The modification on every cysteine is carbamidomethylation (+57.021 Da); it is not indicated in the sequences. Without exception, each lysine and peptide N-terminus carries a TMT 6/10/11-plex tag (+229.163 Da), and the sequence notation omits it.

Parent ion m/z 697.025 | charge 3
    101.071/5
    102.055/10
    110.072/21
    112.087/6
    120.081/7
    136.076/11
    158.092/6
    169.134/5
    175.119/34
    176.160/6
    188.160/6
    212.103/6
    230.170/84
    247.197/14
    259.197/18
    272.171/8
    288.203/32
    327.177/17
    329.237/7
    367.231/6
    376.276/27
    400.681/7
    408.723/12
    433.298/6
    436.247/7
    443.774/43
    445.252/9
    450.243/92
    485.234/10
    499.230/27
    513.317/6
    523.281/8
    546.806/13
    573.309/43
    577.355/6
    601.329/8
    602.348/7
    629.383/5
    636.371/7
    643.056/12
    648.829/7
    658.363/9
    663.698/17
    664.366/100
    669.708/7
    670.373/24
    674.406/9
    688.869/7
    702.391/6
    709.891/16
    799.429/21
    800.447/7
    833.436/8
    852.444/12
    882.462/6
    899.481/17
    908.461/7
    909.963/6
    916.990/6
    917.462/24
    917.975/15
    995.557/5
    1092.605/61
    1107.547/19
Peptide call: VEDSRT(+79.97)PPVPTPSEIR (95%)
Modified residues: phosphorylation on T6
Elemental formula: C84[13C]4H147N23[15N]O32P
Bonds covered: 9 of 15
Species: Mus musculus
Measured neutral mass: 2088.053 Da
Ions assigned: 102.055 is immonium E; 112.087 is immonium R-NH3; 158.092 is y1-NH3+; 175.119 is y1+; 230.170 is tag ion; 288.203 is y2+; 329.237 is b1+; 408.723 is b5++; 450.243 is b6-H3PO4++; 499.230 is b6++; 546.806 is y10++; 573.309 is b3+; 601.329 is y5+; 664.366 is precursor-H3PO4+++; 709.891 is y13-H3PO4++; 799.429 is y7+; 852.444 is b14-H3PO4++; 899.481 is b6-H3PO4+; 995.557 is y9+; 1092.605 is y10+

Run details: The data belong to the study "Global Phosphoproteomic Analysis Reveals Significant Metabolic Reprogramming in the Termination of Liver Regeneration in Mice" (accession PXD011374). Biological source: Mus musculus. The study maps protein phosphorylation in mouse liver at day 5 after partial hepatectomy, the termination phase of liver regeneration. It compares this with control liver. Samples were TMT-labelled and pooled, fractionated by high-pH reverse-phase chromatography, and phosphopeptides were enriched before LC-MS/MS. Experimental condition: material: liver; extract: phosphopeptides (IMAC enrichment). The protease used was trypsin. For these measurements the instrument was Q Exactive Plus and fragmentation was done by HCD.